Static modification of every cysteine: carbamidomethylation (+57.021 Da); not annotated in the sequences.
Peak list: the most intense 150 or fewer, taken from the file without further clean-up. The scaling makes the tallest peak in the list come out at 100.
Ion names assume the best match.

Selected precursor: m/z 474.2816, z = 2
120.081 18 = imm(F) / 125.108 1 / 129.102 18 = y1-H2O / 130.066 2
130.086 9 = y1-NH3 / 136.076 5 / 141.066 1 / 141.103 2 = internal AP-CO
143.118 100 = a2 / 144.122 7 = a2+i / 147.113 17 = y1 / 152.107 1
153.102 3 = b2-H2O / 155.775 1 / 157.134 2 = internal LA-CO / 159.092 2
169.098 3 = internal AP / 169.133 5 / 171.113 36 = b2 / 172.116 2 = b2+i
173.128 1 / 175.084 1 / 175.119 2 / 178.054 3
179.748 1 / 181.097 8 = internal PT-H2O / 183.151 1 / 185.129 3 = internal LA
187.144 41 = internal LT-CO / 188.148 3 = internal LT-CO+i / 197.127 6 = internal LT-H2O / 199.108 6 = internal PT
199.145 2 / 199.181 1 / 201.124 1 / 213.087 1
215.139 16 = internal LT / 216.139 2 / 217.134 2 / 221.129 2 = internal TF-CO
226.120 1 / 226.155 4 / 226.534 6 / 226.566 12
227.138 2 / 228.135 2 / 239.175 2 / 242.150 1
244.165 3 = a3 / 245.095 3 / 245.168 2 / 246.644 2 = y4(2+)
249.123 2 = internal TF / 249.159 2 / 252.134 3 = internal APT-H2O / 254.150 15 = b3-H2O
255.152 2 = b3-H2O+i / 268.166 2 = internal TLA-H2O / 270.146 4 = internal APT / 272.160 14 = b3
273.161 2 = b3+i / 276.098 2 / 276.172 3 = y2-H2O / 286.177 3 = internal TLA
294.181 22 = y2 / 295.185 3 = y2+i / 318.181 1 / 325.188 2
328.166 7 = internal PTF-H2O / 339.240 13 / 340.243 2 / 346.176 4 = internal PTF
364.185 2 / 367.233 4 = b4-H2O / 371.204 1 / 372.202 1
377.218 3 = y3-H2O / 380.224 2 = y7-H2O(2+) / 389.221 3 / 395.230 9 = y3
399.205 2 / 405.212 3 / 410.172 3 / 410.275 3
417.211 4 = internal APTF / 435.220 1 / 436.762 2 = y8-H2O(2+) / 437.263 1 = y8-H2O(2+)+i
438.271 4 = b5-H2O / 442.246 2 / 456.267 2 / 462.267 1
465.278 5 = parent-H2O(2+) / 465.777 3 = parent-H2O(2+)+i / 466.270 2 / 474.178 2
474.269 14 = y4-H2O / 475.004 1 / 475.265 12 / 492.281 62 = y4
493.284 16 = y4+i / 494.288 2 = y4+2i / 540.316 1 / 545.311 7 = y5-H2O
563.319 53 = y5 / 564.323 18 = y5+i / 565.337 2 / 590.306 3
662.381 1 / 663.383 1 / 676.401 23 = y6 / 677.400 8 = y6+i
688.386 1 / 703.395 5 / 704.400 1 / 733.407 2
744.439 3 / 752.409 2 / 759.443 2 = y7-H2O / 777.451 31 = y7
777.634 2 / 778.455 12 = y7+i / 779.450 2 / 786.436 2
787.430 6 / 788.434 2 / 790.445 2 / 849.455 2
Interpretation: GLTLAPTFK [confident]
Mods: none
Formula: C45H74N10O12
Matched intensity: 79%
Backbone bonds with an ion: 7 of 8
Protein: Uncharacterized protein (Ferpe_1924, H9UEN0)
Protein positions: 240-248
Protein's organism: Fervidobacterium pennivorans

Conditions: The sample was obtained from Fervidobacterium pennivorans DSM 9078. Experimental condition: strain: DSM 9078; genome: CP003260. Digestion of the proteins employed trypsin. Data were collected on Orbitrap Exploris 480.